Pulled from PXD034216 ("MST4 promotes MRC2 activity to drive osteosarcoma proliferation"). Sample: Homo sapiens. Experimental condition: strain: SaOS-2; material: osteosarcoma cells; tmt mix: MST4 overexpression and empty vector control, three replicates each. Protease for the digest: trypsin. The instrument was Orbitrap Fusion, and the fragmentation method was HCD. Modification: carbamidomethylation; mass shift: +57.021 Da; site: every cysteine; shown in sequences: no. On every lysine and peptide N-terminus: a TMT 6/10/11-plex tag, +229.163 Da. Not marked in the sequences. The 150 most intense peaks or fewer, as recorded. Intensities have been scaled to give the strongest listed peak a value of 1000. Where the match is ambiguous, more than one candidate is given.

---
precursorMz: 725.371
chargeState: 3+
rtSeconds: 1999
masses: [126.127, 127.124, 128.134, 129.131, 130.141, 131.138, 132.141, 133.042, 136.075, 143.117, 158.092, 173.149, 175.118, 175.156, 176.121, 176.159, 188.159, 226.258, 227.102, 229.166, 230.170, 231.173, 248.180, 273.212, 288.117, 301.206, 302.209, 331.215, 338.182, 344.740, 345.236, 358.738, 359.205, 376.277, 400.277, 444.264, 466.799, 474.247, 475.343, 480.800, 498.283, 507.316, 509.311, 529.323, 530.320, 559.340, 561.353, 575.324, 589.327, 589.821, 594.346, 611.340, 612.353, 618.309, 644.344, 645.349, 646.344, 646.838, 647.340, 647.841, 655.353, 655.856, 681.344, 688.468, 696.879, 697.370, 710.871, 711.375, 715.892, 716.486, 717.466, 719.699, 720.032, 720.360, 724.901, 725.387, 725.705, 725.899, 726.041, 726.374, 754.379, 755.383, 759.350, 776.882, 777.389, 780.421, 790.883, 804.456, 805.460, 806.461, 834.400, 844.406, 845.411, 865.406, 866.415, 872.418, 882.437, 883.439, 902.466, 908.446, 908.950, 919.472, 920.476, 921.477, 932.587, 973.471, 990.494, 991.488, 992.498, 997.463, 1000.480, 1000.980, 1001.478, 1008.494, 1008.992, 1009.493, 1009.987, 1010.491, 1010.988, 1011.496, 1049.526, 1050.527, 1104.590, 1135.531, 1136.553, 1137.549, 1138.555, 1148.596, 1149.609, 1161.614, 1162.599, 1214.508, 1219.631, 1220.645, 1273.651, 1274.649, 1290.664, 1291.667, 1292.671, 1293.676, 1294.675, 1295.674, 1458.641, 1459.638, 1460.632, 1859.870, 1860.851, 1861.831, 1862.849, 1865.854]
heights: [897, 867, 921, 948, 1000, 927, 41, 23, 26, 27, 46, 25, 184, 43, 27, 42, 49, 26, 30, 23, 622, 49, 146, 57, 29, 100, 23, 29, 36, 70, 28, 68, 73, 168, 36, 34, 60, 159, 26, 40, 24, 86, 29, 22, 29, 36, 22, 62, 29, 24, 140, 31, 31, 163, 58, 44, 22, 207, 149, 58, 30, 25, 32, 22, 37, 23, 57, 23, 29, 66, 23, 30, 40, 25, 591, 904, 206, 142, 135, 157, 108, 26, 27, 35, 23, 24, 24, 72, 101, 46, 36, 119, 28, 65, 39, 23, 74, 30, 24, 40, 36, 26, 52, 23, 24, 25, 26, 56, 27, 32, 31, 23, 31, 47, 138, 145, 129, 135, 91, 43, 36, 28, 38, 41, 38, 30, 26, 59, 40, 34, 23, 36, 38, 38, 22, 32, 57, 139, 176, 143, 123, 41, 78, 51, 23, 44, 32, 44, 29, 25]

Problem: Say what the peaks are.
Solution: y1 +K 376.277 | y2 +M 507.316 | y3 +S 594.346 | y4 +C 754.379 | y5 +Q 882.437 | y6 +D 997.463 | y8 +GC 1214.508 | y10 +PF 1458.641 | y11++ +K 908.446 | b2++ +EK 358.738 | b4++ +PF 480.800 | b5++ +G 509.311 | b6++ +C 589.327 | b7 +D 1292.671 | b7++ 646.838 | b8++ +Q 710.871 | b9++ +C 790.883 | b10++ +S 834.400 | y5-NH3 865.406 | b7-H2O 1274.649 | a1 331.215 | precursor-NH3+++ 719.699 | immonium C(cam) 133.042 | cleaved tag 230.170 | reporter 126.127 | reporter 127.124 | reporter 128.134 | reporter 129.131 | reporter 130.141 | reporter 131.138 | reporter isotope 132.141 | cleaved tag isotope 231.173 | b7++ isotope 647.340 | b7++ 2nd isotope 647.841 | b8++ isotope 711.375 | precursor-NH3+++ isotope 720.032 | precursor-NH3+++ 2nd isotope 720.360 | y4 isotope 755.383 | y5-NH3 isotope 866.415 | y5 isotope 883.439 | y11++ isotope 908.950 | b7 isotope 1293.676 | b7 2nd isotope 1294.675 | b7 3rd isotope 1295.674 | y10 isotope 1459.638 | y10 2nd isotope 1460.632

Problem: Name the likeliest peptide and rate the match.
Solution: EKPFGCDQCSMK, probability 0.99